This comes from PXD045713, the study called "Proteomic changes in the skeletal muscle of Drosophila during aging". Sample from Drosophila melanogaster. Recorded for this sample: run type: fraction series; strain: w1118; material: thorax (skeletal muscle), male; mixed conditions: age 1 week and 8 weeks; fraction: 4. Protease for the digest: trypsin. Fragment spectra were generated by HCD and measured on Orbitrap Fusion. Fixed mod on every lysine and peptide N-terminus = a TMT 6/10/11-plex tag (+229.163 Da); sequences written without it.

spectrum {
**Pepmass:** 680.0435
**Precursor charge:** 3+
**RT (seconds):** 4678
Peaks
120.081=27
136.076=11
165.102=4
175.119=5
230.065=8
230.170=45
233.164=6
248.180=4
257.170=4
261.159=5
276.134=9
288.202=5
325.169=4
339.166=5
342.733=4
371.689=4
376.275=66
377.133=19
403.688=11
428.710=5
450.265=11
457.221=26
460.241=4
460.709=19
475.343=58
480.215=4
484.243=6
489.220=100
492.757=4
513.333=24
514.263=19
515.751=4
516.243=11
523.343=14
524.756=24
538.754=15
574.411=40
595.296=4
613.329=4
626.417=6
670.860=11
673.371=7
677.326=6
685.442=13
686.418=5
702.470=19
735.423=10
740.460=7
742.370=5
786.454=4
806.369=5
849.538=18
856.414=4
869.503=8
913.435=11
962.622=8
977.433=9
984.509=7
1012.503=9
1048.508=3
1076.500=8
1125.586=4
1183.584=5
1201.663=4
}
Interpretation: M(ox)HYENGVLFQVVK
Assignment confidence: 0.99
PTMs: oxidation on M1 | Elemental formula: C88[13C]8H150N20[15N]2O24S | Calculated monoisotopic mass: 2037.1123 Da | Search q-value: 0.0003 | Source protein: Glutathione S transferase E13, isoform A (GstE13, Q7JVI6) | Location: 101-113
Assigned peaks: 489.220 b6++; 376.275 y1; 475.343 y2; 230.170 intact tag; 574.411 y3; 120.081 immonium F; 702.470 y4; 514.263 b2; 460.709 b5++; 849.538 y5; 538.754 b7++; 685.442 y4-NH3; 403.688 b4++; 136.076 immonium Y; 450.265 b2-CH4SO; 913.435 b6-CH4SO; 977.433 b6; 276.134 int(FQ); 1012.503 b7-CH4SO; 962.622 y6; 1076.500 b7; 233.164 int(LF-CO); 677.326 b3; 806.369 b4; 339.166 b3++; 261.159 int(LF); 742.370 b4-CH4SO; 480.215 b6-H2O++; 613.329 b3-CH4SO; 856.414 b5-CH4SO; 1125.586 b8-CH4SO; 595.296 b8++; 1048.508 a7